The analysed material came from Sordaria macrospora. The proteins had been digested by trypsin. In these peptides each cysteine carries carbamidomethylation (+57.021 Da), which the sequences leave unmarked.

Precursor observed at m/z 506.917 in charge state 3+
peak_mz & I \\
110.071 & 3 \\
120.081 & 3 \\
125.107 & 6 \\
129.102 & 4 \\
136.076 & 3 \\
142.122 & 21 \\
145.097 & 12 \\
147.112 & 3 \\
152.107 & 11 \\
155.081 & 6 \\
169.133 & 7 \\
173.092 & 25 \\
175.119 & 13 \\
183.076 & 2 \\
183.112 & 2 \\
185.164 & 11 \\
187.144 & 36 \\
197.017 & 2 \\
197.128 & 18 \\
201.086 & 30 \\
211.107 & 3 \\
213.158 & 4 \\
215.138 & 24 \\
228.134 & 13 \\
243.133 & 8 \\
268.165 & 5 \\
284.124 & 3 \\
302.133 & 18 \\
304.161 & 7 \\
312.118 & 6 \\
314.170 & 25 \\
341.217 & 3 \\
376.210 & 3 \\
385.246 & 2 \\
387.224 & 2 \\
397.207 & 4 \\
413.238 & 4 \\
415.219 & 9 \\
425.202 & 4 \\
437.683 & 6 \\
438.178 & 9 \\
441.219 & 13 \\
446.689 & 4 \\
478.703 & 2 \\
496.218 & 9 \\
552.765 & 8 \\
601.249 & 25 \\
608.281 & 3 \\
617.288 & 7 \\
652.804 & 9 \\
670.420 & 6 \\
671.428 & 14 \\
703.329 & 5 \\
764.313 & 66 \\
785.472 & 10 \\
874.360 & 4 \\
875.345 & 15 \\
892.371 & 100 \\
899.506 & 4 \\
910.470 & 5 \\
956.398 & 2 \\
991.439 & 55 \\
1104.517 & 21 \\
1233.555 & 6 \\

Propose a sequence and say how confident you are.
LTAELVQYCHER (99%)

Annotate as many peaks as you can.
110.071 H immonium; 136.076 Y immonium; 145.097 TA-CO internal; 155.081 TA-H2O internal; 173.092 TA internal; 175.119 y1; 183.076 AE-H2O internal; 185.164 LV-CO internal; 187.144 a2; 197.128 b2-H2O; 201.086 AE internal; 213.158 LV internal; 215.138 b2; 228.134 VQ internal; 243.133 EL internal; 268.165 b3-H2O; 284.124 TAE-H2O internal; 302.133 TAE internal; 304.161 y2; 314.170 AEL internal; 341.217 LVQ internal; 387.224 a4; 397.207 b4-H2O; 413.238 AELV internal; 415.219 b4; 437.683 y6-H2O²⁺; 438.178 y6-NH3²⁺; 441.219 y3; 446.689 y6²⁺; 496.218 y7²⁺; 552.765 y8²⁺; 601.249 y4; 608.281 y9-H2O²⁺; 617.288 y9²⁺; 652.804 y10²⁺; 703.329 y11²⁺; 764.313 y5; 874.360 y6-H2O; 875.345 y6-NH3; 892.371 y6; 991.439 y7; 1104.517 y8; 1233.555 y9

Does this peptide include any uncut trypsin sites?
Zero missed sites.

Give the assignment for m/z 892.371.
m/z 892.371: y6, the last 6 residues (QYCHER), charge 1+.

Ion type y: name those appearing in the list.
y1, y2, y3, y4, y5, y6, y7, y8, y9, y10 and y11.